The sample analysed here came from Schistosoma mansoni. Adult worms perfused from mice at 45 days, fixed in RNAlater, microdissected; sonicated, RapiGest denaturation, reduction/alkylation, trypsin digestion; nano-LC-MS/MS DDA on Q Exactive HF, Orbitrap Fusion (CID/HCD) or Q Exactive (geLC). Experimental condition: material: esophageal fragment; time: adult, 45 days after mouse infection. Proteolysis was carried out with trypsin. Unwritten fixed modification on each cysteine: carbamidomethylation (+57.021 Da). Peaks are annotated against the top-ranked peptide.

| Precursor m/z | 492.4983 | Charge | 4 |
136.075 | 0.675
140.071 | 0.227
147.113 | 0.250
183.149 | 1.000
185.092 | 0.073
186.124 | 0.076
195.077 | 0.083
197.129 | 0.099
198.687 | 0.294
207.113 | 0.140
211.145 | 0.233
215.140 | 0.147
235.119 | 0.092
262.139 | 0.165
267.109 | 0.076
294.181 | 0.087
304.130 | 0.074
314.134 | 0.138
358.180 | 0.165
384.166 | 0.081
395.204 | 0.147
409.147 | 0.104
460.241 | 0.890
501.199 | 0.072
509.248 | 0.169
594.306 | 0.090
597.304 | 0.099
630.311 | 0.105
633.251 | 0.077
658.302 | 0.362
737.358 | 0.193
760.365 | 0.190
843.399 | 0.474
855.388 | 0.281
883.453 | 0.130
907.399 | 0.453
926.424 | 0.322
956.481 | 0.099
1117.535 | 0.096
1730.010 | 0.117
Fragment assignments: y1 = 147.113 | y2 = 262.139 | y4 = 460.241 | y5 = 597.304 | y6 = 760.365 | y7 = 907.399 | y9 = 1117.535 | b3 = 395.204 | b4 = 509.248 | b6 = 737.358 | y7-CH4SO = 843.399 | y8-CH4SO = 956.481 | int(PTD) = 314.134 | int(PIM[Oxidation]) = 358.180 | int(PIM[Oxidation]YH) = 658.302 | imm(Y) = 136.075
Best hit: KEHNVELPIM[Oxidation]YHPTDK, probability 99%
Monoisotopic mass: 1965.9618 Da
Precursor mass error: +1.1 ppm
Intensity explained: 53%
Bond coverage: 10 of 15
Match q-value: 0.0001
Source protein: Glutathione S-transferase 3, mitochondrial (A0A5K4FCX1)
Protein positions: 48-63
Taxon: Schistosoma mansoni
Observed mass: 1965.964 Da
Order not shown by the fragments: K1-H3, V5-E6, P8-I9, P13-T14